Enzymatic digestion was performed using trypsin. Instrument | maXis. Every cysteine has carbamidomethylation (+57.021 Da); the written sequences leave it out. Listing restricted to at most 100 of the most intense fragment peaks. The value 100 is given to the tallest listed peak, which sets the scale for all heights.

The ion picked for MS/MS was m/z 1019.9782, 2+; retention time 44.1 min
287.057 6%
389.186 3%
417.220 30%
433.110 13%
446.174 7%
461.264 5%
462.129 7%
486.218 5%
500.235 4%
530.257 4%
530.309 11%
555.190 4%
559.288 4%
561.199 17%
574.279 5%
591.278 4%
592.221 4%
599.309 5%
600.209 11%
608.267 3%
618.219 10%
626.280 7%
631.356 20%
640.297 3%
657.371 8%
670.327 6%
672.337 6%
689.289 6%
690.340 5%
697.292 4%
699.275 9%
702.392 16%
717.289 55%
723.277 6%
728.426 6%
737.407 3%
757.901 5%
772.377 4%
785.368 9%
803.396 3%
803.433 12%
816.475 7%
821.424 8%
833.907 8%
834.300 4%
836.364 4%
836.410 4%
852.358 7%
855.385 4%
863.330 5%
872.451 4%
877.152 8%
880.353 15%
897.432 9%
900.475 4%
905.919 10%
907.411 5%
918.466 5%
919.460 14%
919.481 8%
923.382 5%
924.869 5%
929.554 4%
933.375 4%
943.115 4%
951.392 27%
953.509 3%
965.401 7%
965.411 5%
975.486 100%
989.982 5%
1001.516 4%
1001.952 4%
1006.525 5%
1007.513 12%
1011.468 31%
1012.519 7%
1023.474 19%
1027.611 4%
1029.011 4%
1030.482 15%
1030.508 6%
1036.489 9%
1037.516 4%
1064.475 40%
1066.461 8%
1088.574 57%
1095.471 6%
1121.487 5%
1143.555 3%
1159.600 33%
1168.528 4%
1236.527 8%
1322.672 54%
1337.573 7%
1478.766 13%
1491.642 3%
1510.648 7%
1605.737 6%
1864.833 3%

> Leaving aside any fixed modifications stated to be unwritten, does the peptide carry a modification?
No modification to report.

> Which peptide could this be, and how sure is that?
VEGCDGVYALGDTATINQR (confidence 99%)

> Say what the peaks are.
417.220 = y3+; 446.174 = b4+; 462.129 = int. EGCD; 530.309 = y4+; 561.199 = b5+; 600.209 = b6-H2O+; 618.219 = b6+; 631.356 = y5+; 699.275 = b7-H2O+; 702.392 = y6+; 717.289 = b7+; 803.433 = y7+; 852.358 = a8+; 880.353 = b8+; 905.919 = y17++; 918.466 = y8+; 933.375 = b9-H2O+; 951.392 = b9+; 975.486 = y9+; 1011.468 = prec-NH3++; 1064.475 = b10+; 1088.574 = y10+; 1121.487 = b11+; 1159.600 = y11+; 1236.527 = b12+; 1322.672 = y12+; 1337.573 = b13+; 1478.766 = y14+; 1491.642 = b15-H2O+; 1864.833 = b18+

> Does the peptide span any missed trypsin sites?
Count: 0.